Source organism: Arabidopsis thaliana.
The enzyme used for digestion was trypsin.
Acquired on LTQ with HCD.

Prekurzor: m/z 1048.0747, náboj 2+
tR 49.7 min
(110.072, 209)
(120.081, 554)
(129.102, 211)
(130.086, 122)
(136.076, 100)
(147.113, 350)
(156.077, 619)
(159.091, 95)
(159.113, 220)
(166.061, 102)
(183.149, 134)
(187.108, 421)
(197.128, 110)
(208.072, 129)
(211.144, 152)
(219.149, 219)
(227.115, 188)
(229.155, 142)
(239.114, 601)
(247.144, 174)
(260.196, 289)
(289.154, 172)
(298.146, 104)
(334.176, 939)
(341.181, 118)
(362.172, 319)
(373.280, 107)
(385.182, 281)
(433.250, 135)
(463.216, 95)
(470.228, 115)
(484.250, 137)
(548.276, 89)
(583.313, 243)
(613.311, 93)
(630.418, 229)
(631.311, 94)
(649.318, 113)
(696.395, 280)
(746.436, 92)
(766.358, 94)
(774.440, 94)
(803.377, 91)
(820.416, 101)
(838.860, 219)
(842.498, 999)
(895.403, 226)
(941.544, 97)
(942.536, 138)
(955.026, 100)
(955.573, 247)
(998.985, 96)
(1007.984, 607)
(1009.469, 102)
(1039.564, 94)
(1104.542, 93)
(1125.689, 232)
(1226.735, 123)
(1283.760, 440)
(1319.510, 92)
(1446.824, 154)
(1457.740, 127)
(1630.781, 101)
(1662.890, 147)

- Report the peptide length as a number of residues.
  Number of residues: 19.

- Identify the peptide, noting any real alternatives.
  SVFVDTYGTGLIPDKEILK (confidence 0.99)

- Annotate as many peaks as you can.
  - F immonium, 120.08
- y1-18, 129.10
- y1-17, 130.09
- Y immonium, 136.08
- y1, 147.11
- a2, 159.11
- internal IP-28, 183.15
- b2, 187.11
- internal IP, 211.14
- internal VF-28, 219.15
- internal VF, 247.14
- y2, 260.20
- b3, 334.18
- internal PDK, 341.18
- internal FVD, 362.17
- y3, 373.28
- b4, 433.25
- internal FVDT, 463.22
- internal PDKE, 470.23
- b5, 548.28
- y5, 630.42
- b6-18, 631.31
- b6, 649.32
- internal PDKEIL, 696.40
- y14^2+, 774.44
- y7, 842.50
- y17^2+, 955.03
- y8, 955.57
- b10-18, 1009.47
- precursor-17^2+, 1039.56
- y10, 1125.69
- y11, 1226.74
- y12, 1283.76
- y13, 1446.82
- y15, 1662.89

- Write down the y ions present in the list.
  y1, y2, y3, y5, y7, y8, y10, y11, y12, y13, y14, y15 and y17.

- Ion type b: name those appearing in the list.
  b2, b3, b4, b5 and b6.

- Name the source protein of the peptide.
  S-adenosylmethionine synthase 2 (SAM2, P17562), residues 317 to 335; it is shared, with other genes numbering 2.

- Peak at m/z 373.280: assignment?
  Ion: y3. m/z: 373.280. Corresponds to the last 3 residues (ILK), charge 1+.